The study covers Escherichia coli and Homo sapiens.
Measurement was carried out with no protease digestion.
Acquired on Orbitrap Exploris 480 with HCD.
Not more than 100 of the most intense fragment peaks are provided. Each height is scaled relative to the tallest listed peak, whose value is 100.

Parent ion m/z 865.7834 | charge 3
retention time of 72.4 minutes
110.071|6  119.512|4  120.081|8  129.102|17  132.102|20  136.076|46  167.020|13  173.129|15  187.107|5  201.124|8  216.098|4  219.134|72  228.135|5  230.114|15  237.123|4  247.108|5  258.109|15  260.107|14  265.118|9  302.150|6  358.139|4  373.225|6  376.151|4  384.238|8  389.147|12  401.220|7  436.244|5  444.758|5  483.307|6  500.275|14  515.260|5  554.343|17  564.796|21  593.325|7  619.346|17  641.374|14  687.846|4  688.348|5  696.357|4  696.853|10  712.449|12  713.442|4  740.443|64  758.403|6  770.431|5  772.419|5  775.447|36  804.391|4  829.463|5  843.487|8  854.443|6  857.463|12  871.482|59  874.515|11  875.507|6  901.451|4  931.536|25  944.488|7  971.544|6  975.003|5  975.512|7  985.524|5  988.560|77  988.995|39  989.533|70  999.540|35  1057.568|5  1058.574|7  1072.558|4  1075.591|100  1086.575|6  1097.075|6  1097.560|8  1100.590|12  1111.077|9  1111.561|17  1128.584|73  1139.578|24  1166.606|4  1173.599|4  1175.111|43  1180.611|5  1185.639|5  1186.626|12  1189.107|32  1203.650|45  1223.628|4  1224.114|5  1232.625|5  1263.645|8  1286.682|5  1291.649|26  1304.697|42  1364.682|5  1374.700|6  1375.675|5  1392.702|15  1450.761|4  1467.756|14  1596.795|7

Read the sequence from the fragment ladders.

Precursor: m/z 865.7834; charge: 3+; neutral mass: 2594.328 Da.

Series: y; read from: C-terminus; start: water plus a proton (19.018):
y1 132.102: +113.084 = L/I
y2 219.134: +87.032 = S
y(n) 619.346: +400.212 = a stretch that the mass alone does not identify
y(n) 775.447: +156.101 = R
y(n) 874.515: +99.068 = V
y(n) 931.536: +57.021 = G
y(n) 988.560: +57.024 = G
y(n) 1075.591: +87.031 = S
y(n) 1203.650: +128.059 = Q
y(n) 1304.697: +101.047 = T
y(n) 1467.756: +163.059 = Y
y(n) 1596.795: +129.039 = E
Final y -> MH+: 998.54 = a stretch that the mass alone does not identify

b ions in order from the N-terminus, measured from a proton (1.007):
b2 228.135: +227.128 = possibly A + R, or L/I + N, or Q + V (order not shown)
b3 384.238: +156.103 = R
b4 483.307: +99.069 = V
b5 554.343: +71.036 = A
b6 641.374: +87.031 = S
b7 740.443: +99.069 = V
b8 871.482: +131.039 = M
b9 999.540: +128.058 = Q
b10 1128.584: +129.044 = E
b11 1291.649: +163.065 = Y
b12 1392.702: +101.053 = T

Reading, N- to C-terminus: {227.128}RVASVMQEYTQSGGVR{400.212}SL (unresolved stretches are given as masses). Any L could be I.

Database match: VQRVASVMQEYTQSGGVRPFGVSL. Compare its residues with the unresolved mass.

The gap of 227.128 is VQ, calculated 227.127.
The gap of 400.212 is PFGV, calculated 400.211.
Whole peptide: calculated 2594.328 Da, measured 2594.328.

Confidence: confident, 99%
Marked peaks:
132.102 → y1
219.134 → y2
619.346 → y6
775.447 → y7
874.515 → y8
931.536 → y9
988.560 → y10
1075.591 → y11
1203.650 → y12
1304.697 → y13
1467.756 → y14
1596.795 → y15
228.135 → b2
384.238 → b3
483.307 → b4
554.343 → b5
641.374 → b6
740.443 → b7
871.482 → b8
436.244 → b8^2+
999.540 → b9
500.275 → b9^2+
1128.584 → b10
564.796 → b10^2+
1291.649 → b11
1392.702 → b12
696.853 → b12^2+
804.391 → b14^2+
988.995 → b18^2+
1139.578 → b21^2+
1189.107 → b22^2+
1232.625 → b23^2+
201.124 → y2-H2O
1058.574 → y11-NH3
1185.639 → y12-H2O
1186.626 → y12-NH3
593.325 → y12-H2O^2+
1286.682 → y13-H2O
1097.560 → y21-H2O^2+
1111.561 → b10-NH3
1375.675 → b12-NH3
687.846 → b12-H2O^2+
1223.628 → b23-H2O^2+
1224.114 → b23-NH3^2+
712.449 → a7
843.487 → a8
971.544 → a9
1100.590 → a10
187.107 → SV internal
216.098 → QS internal
230.114 → TQ internal
237.123 → YT-CO internal
247.108 → YT-H2O internal
258.109 → QE internal
260.107 → MQ internal
265.118 → YT internal
302.150 → PFG internal
389.147 → MQE internal
401.220 → PFGV internal
120.081 → imm F
136.076 → imm Y
688.348 → b12-H2O^2+ isotope